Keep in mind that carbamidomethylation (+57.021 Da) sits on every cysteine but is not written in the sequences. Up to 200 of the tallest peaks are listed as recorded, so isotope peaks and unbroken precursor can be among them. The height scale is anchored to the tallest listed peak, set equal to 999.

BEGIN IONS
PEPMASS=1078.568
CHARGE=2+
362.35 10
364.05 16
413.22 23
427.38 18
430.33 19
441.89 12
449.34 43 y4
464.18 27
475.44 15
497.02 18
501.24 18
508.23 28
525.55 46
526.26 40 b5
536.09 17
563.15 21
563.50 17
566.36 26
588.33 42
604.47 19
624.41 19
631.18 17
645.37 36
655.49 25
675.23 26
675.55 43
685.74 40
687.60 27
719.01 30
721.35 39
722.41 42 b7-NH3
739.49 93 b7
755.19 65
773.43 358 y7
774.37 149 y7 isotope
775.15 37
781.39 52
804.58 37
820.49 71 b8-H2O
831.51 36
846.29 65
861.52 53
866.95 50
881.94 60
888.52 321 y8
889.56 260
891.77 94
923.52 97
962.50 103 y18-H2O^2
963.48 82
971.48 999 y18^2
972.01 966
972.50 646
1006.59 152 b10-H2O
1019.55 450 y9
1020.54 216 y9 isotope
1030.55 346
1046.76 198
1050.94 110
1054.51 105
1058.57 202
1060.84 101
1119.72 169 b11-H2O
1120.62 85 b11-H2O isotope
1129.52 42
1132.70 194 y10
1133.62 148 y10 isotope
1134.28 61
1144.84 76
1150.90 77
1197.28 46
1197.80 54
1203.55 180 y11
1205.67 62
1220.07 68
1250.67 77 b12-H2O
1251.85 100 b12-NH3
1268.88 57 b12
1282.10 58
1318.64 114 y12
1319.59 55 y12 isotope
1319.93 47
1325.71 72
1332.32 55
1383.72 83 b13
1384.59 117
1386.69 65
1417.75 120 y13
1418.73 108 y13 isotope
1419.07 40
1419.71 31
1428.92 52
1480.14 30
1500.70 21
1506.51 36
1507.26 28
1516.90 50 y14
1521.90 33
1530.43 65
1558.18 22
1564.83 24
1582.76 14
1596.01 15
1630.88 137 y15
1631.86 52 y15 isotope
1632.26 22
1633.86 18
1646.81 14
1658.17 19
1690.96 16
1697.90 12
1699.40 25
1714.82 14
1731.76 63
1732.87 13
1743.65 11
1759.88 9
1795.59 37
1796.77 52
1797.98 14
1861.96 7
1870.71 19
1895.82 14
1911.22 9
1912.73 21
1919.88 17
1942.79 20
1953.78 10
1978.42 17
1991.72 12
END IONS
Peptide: TIPITNVVDAIMDPLNSSQK (prob. 99%)
PTMs: none
Molecular formula: C93H158N24O32S
Theoretical neutral mass: 2155.1195 Da
Bond coverage: 11 of 19
Source protein: Protein SLY1 (SLY1, P22213)
Residues: 555-574
Taxon: Saccharomyces cerevisiae

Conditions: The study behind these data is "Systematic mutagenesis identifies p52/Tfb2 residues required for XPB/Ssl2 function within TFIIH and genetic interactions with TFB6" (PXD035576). Sample: Saccharomyces cerevisiae. The sample: material: Rad3-protein A immunoprecipitate (TFIIH) from whole-cell extract; medium: CSM minus leucine; extract: IgG pull-down, TEV elution, trypsin digest. Digest: trypsin. Acquisition instrument: Orbitrap Eclipse. Low-resolution MS/MS; allow 0.5 m/z on fragment masses.